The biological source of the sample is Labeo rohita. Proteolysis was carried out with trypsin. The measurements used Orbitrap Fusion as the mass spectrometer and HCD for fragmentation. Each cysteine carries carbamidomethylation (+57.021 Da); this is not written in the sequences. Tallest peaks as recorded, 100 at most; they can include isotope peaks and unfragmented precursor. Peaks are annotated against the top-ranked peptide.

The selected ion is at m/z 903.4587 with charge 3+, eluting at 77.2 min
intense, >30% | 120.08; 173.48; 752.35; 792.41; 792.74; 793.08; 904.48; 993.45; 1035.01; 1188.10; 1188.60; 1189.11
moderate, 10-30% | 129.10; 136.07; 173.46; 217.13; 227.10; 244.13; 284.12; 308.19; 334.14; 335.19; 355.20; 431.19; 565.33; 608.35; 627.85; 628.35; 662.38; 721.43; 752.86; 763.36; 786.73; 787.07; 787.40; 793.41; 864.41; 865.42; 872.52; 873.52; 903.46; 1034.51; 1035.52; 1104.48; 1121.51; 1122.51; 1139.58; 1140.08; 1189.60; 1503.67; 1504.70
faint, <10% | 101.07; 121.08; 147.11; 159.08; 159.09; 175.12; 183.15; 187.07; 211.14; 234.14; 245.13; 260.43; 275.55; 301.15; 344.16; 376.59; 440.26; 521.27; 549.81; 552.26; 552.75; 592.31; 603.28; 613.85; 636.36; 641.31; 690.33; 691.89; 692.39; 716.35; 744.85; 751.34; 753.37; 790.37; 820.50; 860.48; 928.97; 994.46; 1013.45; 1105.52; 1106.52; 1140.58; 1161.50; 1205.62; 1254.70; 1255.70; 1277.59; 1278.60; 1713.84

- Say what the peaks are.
  101.07 immonium Q, 120.08 immonium F, 121.08 immonium F isotope, 129.10 y1-H2O, 147.11 y1, 159.08 a2, 159.09 immonium W, 187.07 b2, 234.14 y2, 284.12 int. PEG, 308.19 int. PPL, 334.14 b3, 335.19 y3, 355.20 int. PEK, 431.19 b4, 521.27 y4, 552.26 y10-H2O²⁺, 552.75 y10-NH3²⁺, 565.33 int. PLPEK, 592.31 y5, 662.38 int. PPLPEK, 752.35 y14²⁺, 752.86 y14²⁺ isotope, 763.36 y7, 792.41 y22³⁺, 792.74 y22³⁺ isotope, 793.08 y22³⁺ 2nd isotope, 793.41 y22³⁺ 3rd isotope, 864.41 y8, 865.42 y8 isotope, 993.45 y9, 994.46 y9 isotope, 1034.51 y19²⁺, 1035.01 y19²⁺ isotope, 1035.52 y19²⁺ 2nd isotope, 1104.48 y10-NH3, 1121.51 y10, 1122.51 y10 isotope, 1139.58 y21²⁺, 1140.08 y21²⁺ isotope, 1140.58 y21²⁺ 2nd isotope, 1188.10 y22²⁺, 1188.60 y22²⁺ isotope, 1189.11 y22²⁺ 2nd isotope, 1189.60 y22²⁺ 3rd isotope, 1277.59 y12, 1278.60 y12 isotope, 1503.67 y14, 1713.84 y16

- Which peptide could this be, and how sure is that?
  * DAFPPLPEKPLPEGVQETGNAWTSK - 99%
Likely co-fragmented peptide: YFDSDCSLVLPAPPAR (2+), giving 175.12 y1, 440.26 y4, 608.35 y6, 721.43 y7, 820.50 y8